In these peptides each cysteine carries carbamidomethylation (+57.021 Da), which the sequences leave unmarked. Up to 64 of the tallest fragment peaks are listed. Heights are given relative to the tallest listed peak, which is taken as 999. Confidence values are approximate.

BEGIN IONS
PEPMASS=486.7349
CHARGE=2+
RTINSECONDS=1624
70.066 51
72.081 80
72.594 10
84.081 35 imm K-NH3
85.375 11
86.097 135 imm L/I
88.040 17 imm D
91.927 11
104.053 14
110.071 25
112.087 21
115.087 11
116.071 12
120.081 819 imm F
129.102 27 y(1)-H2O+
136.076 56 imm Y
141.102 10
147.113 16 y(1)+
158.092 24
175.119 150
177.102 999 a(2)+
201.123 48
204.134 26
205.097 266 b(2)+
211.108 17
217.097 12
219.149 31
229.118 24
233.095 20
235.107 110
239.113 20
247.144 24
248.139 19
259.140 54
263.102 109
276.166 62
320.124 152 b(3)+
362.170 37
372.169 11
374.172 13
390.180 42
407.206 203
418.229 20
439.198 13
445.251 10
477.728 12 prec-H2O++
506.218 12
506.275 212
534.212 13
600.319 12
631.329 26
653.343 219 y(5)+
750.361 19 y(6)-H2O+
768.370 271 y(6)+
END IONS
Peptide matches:
1. FGDTYLEK	low
Observed mass: 971.455 Da

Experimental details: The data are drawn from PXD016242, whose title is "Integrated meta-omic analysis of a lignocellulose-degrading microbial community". Conditions of this sample: organism: SEM1b microbial consortium (Ruminiclostridium thermocellum, Coprothermobacter proteolyticus, Methanothermobacter thermautotrophicus and others); material: cells from culture; medium: spruce cellulose medium; time: 13 h. The protease used was trypsin. The mass spectrometer used was Q Exactive, with HCD as the fragmentation method.